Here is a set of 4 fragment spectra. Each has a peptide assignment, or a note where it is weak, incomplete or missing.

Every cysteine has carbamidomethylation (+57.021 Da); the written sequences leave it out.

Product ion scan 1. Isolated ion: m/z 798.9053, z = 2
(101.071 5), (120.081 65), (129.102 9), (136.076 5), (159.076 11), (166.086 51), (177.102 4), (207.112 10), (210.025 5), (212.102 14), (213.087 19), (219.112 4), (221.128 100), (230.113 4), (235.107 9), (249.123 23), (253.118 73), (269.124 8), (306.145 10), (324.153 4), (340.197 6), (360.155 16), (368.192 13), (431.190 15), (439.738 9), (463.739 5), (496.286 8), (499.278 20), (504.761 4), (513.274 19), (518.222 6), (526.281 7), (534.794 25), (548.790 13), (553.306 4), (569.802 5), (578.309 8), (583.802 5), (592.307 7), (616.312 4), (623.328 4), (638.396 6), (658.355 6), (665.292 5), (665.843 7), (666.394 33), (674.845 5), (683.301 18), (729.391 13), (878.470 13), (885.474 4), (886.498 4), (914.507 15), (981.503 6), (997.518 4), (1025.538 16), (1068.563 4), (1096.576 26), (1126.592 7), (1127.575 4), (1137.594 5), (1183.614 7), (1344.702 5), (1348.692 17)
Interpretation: TFPNGVKGLPDFASF
Conf.: 0.99
Molecular formula: C76H109N17O21
Error: -1.5 ppm
Backbone bonds with an ion: 8 of 14
Protein: Peroxisomal 2,4-dienoyl-CoA reductase [(3E)-enoyl-CoA-producing] (DECR2, Q9NUI1)
Residues: 274-288
Observed mass: 1595.796 Da
Stretches of unproven order: T1-F2, P3-N4, G5-V6, K7-L9, P10-D11
Fragment ions:
(101.071 5) (unknown), (120.081 65) (immonium F), (129.102 9) (unknown), (136.076 5) (unknown), (159.076 11) (int(AS)), (166.086 51) (y1), (177.102 4) (unknown), (207.112 10) (unknown), (210.025 5) (unknown), (212.102 14) (int(PN)), (213.087 19) (int(PD)), (219.112 4) (int(FA)), (221.128 100) (a2), (230.113 4) (unknown), (235.107 9) (y2-H2O), (249.123 23) (b2), (253.118 73) (y2), (269.124 8) (int(PNG)), (306.145 10) (y3-H2O), (324.153 4) (y3), (340.197 6) (unknown), (360.155 16) (int(PDF)), (368.192 13) (int(PNGV)), (431.190 15) (int(PDFA)), (439.738 9) (unknown), (463.739 5) (unknown), (496.286 8) (int(PNGVK)), (499.278 20) (unknown), (504.761 4) (unknown), (513.274 19) (unknown), (518.222 6) (int(PDFAS)), (526.281 7) (unknown), (534.794 25) (unknown), (548.790 13) (unknown), (553.306 4) (int(PNGVKG)), (569.802 5) (unknown), (578.309 8) (unknown), (583.802 5) (unknown), (592.307 7) (unknown), (616.312 4) (b6), (623.328 4) (unknown), (638.396 6) (unknown), (658.355 6) (unknown), (665.292 5) (y6-H2O), (665.843 7) (y13-H2O++), (666.394 33) (unknown), (674.845 5) (y13++), (683.301 18) (y6), (729.391 13) (unknown), (878.470 13) (unknown), (885.474 4) (unknown), (886.498 4) (unknown), (914.507 15) (b9), (981.503 6) (y9), (997.518 4) (unknown), (1025.538 16) (unknown), (1068.563 4) (unknown), (1096.576 26) (unknown), (1126.592 7) (b11), (1127.575 4) (unknown), (1137.594 5) (y11), (1183.614 7) (unknown), (1344.702 5) (b13), (1348.692 17) (y13)

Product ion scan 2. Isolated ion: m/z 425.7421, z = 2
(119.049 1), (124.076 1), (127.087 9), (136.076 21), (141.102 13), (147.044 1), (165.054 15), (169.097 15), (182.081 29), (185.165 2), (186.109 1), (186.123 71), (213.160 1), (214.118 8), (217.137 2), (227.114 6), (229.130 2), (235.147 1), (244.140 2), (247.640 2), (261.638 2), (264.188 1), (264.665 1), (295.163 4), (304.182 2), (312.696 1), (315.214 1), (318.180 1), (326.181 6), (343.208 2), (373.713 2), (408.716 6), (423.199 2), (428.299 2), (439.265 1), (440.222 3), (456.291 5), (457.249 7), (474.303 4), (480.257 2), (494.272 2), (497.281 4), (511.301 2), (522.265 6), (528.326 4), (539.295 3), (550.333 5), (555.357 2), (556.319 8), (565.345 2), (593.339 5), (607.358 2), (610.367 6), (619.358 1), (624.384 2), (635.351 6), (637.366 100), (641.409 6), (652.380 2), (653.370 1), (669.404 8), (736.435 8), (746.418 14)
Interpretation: NVSRVLY
Conf.: 0.99
Molecular formula: C38H63N11O11
Error: -1.4 ppm
Backbone bonds with an ion: 6 of 6
Protein: Peroxisomal 2,4-dienoyl-CoA reductase [(3E)-enoyl-CoA-producing] (DECR2, Q9NUI1)
Residues: 143-149
Observed mass: 849.470 Da
Stretches of unproven order: none
Fragment ions:
(119.049 1) (unknown), (124.076 1) (unknown), (127.087 9) (unknown), (136.076 21) (immonium Y), (141.102 13) (unknown), (147.044 1) (unknown), (165.054 15) (unknown), (169.097 15) (unknown), (182.081 29) (y1), (185.165 2) (int(VL-CO)), (186.109 1) (unknown), (186.123 71) (a2), (213.160 1) (int(VL)), (214.118 8) (b2), (217.137 2) (unknown), (227.114 6) (unknown), (229.130 2) (b4++), (235.147 1) (unknown), (244.140 2) (int(SR)), (247.640 2) (unknown), (261.638 2) (unknown), (264.188 1) (unknown), (264.665 1) (unknown), (295.163 4) (y2), (304.182 2) (unknown), (312.696 1) (unknown), (315.214 1) (unknown), (318.180 1) (unknown), (326.181 6) (unknown), (343.208 2) (int(VSR)), (373.713 2) (unknown), (408.716 6) (unknown), (423.199 2) (unknown), (428.299 2) (unknown), (439.265 1) (unknown), (440.222 3) (b4-NH3), (456.291 5) (int(SRVL)), (457.249 7) (b4), (474.303 4) (unknown), (480.257 2) (unknown), (494.272 2) (unknown), (497.281 4) (unknown), (511.301 2) (unknown), (522.265 6) (unknown), (528.326 4) (a5), (539.295 3) (b5-NH3), (550.333 5) (y4), (555.357 2) (unknown), (556.319 8) (b5), (565.345 2) (unknown), (593.339 5) (unknown), (607.358 2) (unknown), (610.367 6) (unknown), (619.358 1) (y5-H2O), (624.384 2) (unknown), (635.351 6) (unknown), (637.366 100) (y5), (641.409 6) (a6), (652.380 2) (b6-NH3), (653.370 1) (unknown), (669.404 8) (b6), (736.435 8) (y6), (746.418 14) (unknown)

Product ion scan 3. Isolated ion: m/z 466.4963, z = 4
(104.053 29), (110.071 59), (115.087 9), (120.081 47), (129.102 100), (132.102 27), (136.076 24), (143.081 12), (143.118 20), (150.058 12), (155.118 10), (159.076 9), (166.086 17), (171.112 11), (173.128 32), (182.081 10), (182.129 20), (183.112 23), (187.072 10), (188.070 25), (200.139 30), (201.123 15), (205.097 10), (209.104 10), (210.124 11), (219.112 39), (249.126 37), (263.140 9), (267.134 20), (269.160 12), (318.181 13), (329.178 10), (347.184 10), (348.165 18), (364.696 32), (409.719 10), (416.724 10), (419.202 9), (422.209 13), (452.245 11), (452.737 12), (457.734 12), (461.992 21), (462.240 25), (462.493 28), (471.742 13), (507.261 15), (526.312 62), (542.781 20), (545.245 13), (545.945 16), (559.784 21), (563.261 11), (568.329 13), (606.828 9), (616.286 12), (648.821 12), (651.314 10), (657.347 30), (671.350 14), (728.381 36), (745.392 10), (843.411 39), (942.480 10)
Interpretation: QVHAGSAKAAVDAMTRHL
Conf.: 0.99
Molecular formula: C78H131N27O24S
Error: -1.1 ppm
Backbone bonds with an ion: 11 of 17
Protein: Peroxisomal 2,4-dienoyl-CoA reductase [(3E)-enoyl-CoA-producing] (DECR2, Q9NUI1)
Residues: 175-192
Observed mass: 1861.956 Da
Stretches of unproven order: Q1-V2, H3-A7, T15-R16
Fragment ions:
(104.053 29) (immonium M), (110.071 59) (immonium H), (115.087 9) (int(AA-CO)), (120.081 47) (unknown), (129.102 100) (unknown), (132.102 27) (y1), (136.076 24) (unknown), (143.081 12) (int(AA)), (143.118 20) (int(AV-CO)), (150.058 12) (unknown), (155.118 10) (unknown), (159.076 9) (int(SA)), (166.086 17) (unknown), (171.112 11) (int(AV)), (173.128 32) (unknown), (182.081 10) (unknown), (182.129 20) (unknown), (183.112 23) (unknown), (187.072 10) (int(DA)), (188.070 25) (unknown), (200.139 30) (a2), (201.123 15) (unknown), (205.097 10) (unknown), (209.104 10) (int(HA)), (210.124 11) (b2-H2O), (219.112 39) (unknown), (249.126 37) (unknown), (263.140 9) (unknown), (267.134 20) (unknown), (269.160 12) (y2), (318.181 13) (unknown), (329.178 10) (y5++), (347.184 10) (b3-H2O), (348.165 18) (b3-NH3), (364.696 32) (y6++), (409.719 10) (unknown), (416.724 10) (b9-H2O++), (419.202 9) (b4-NH3), (422.209 13) (y7++), (452.245 11) (b10-H2O++), (452.737 12) (b10-NH3++), (457.734 12) (unknown), (461.992 21) (precursor-H2O++++), (462.240 25) (precursor-NH3++++), (462.493 28) (precursor-NH3++++ 13C), (471.742 13) (y8++), (507.261 15) (y9++), (526.312 62) (y4), (542.781 20) (y10++), (545.245 13) (unknown), (545.945 16) (y16+++), (559.784 21) (b12-NH3++), (563.261 11) (b6-NH3), (568.329 13) (unknown), (606.828 9) (y11++), (616.286 12) (unknown), (648.821 12) (unknown), (651.314 10) (b7), (657.347 30) (y5), (671.350 14) (unknown), (728.381 36) (y6), (745.392 10) (unknown), (843.411 39) (y7), (942.480 10) (y8)

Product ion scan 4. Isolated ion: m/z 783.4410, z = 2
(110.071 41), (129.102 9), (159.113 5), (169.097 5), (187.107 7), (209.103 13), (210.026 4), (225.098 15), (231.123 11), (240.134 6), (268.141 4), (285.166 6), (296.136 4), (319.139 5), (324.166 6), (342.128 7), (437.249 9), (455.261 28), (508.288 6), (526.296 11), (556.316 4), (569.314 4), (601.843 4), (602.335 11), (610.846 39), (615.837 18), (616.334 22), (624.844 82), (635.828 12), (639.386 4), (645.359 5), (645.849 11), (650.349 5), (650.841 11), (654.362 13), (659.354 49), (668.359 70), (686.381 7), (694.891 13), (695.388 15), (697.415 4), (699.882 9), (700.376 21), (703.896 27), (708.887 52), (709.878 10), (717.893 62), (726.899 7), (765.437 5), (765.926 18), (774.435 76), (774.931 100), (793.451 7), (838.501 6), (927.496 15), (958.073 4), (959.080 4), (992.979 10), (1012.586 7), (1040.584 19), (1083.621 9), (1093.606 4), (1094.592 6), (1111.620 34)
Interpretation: QRLGNKTEIAHSVL
Conf.: 0.50
Runners-up: QRLNGKTEIAHSVL, 0.50
These differ by one swap of neighbours.
Observed mass: 1564.867 Da
Fragment ions, assuming the first:
(110.071 41) (immonium H), (129.102 9) (unknown), (159.113 5) (int(SV-CO)), (169.097 5) (int(SV-H2O)), (187.107 7) (int(SV)), (209.103 13) (int(AH)), (210.026 4) (unknown), (225.098 15) (int(HS)), (231.123 11) (unknown), (240.134 6) (unknown), (268.141 4) (b2-NH3), (285.166 6) (b2), (296.136 4) (int(AHS)), (319.139 5) (unknown), (324.166 6) (int(HSV)), (342.128 7) (unknown), (437.249 9) (y4-H2O), (455.261 28) (y4), (508.288 6) (y5-H2O), (526.296 11) (y5), (556.316 4) (b10++), (569.314 4) (b5), (601.843 4) (unknown), (602.335 11) (unknown), (610.846 39) (unknown), (615.837 18) (b11-H2O++), (616.334 22) (b11-NH3++), (624.844 82) (b11++), (635.828 12) (unknown), (639.386 4) (y6), (645.359 5) (unknown), (645.849 11) (unknown), (650.349 5) (unknown), (650.841 11) (unknown), (654.362 13) (unknown), (659.354 49) (b12-H2O++), (668.359 70) (b12++), (686.381 7) (unknown), (694.891 13) (unknown), (695.388 15) (unknown), (697.415 4) (b6), (699.882 9) (unknown), (700.376 21) (unknown), (703.896 27) (unknown), (708.887 52) (b13-H2O++), (709.878 10) (unknown), (717.893 62) (b13++), (726.899 7) (unknown), (765.437 5) (unknown), (765.926 18) (unknown), (774.435 76) (precursor-H2O++), (774.931 100) (precursor-NH3++), (793.451 7) (unknown), (838.501 6) (unknown), (927.496 15) (b8), (958.073 4) (unknown), (959.080 4) (unknown), (992.979 10) (unknown), (1012.586 7) (a9), (1040.584 19) (b9), (1083.621 9) (a10), (1093.606 4) (b10-H2O), (1094.592 6) (b10-NH3), (1111.620 34) (b10)

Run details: The specimen is from Homo sapiens. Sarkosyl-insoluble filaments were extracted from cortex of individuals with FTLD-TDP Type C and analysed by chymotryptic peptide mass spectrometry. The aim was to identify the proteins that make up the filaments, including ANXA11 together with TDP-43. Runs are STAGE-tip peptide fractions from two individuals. Proteins were cut into peptides with chymotrypsin. The mass spectrometer used was Q Exactive Plus, with HCD as the fragmentation method.